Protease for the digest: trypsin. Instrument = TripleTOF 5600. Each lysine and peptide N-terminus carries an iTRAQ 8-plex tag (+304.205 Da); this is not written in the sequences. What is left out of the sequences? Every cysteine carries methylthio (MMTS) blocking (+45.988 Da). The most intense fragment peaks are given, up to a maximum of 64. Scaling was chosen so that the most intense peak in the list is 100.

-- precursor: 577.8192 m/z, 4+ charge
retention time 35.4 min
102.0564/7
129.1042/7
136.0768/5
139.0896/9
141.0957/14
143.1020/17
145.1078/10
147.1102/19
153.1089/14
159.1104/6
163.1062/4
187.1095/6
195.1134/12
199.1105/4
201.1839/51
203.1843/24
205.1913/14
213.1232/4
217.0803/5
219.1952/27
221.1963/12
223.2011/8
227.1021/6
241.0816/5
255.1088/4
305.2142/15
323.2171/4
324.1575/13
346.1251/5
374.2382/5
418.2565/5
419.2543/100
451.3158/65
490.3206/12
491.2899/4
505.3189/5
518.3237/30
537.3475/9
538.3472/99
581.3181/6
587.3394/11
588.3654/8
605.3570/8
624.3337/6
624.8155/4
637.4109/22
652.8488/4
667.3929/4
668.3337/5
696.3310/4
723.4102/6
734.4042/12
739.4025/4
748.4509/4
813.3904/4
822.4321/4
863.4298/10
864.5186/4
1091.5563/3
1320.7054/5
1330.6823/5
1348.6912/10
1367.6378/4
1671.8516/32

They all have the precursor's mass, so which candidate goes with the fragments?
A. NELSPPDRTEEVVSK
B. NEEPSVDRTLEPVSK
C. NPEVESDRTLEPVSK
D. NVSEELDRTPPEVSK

D, peptide NVSEELDRTPPEVSK. Series b and y, matched ions: 5 for A, 5 for B, 5 for C and 13 for D.

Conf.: 99%
Peak identities: 195.11 is int PP | 217.08 is int SE | 227.10 is int PE | 305.21 is whole tag | 346.13 is int SEE | 419.25 is b1 | 451.32 is y1 | 490.32 is a2 | 518.32 is b2 | 538.35 is y2 | 587.34 is b3-H2O | 605.36 is b3 | 624.33 is b8++ | 637.41 is y3 | 723.41 is y10++ | 734.40 is b4 | 748.45 is y4-H2O | 863.43 is b5 | 1091.56 is b7 | 1320.71 is a9 | 1330.68 is b9-H2O | 1348.69 is b9 | 1671.85 is b12